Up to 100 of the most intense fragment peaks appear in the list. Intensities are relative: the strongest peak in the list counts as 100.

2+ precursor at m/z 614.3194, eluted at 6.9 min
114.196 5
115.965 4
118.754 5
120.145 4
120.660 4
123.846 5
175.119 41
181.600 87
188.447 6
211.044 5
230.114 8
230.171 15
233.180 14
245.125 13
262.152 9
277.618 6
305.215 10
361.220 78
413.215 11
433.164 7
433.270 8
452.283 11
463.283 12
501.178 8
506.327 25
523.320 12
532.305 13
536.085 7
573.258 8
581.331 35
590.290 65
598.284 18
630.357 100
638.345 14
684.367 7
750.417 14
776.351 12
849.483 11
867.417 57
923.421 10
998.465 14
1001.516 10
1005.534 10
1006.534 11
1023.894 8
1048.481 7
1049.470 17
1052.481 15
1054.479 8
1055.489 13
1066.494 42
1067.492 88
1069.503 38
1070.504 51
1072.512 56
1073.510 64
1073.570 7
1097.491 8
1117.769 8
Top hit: [TMTpro]-FADNDVSR, firm, 99%
Calculated mass: 1226.6216 Da | Precursor error: +2.2 ppm | Matched intensity: 27% | Bonds covered: 6 of 7 | Precursor neutral mass: 1226.624 Da | Specificity: one end was not made by the enzyme
Fragment assignments:
* 175.119 = y1
* 230.114 = y4-NH3++
* 245.125 = y2-NH3
* 262.152 = y2
* 305.215 = cleaved tag
* 361.220 = y3
* 452.283 = b1
* 523.320 = b2
* 573.258 = y5-NH3
* 590.290 = y5
* 638.345 = b3
* 776.351 = y7
* 867.417 = b5

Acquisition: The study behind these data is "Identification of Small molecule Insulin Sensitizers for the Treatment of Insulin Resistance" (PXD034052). Species: Mus musculus. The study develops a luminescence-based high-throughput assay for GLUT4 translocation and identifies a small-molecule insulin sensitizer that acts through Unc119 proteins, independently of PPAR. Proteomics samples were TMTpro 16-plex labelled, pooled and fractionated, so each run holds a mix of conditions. Experimental condition: multiplex: pooled TMTpro-16plex channels of mixed experimental conditions. Peptides were generated by digestion with trypsin. MS instrument: Orbitrap Eclipse | fragmentation: HCD.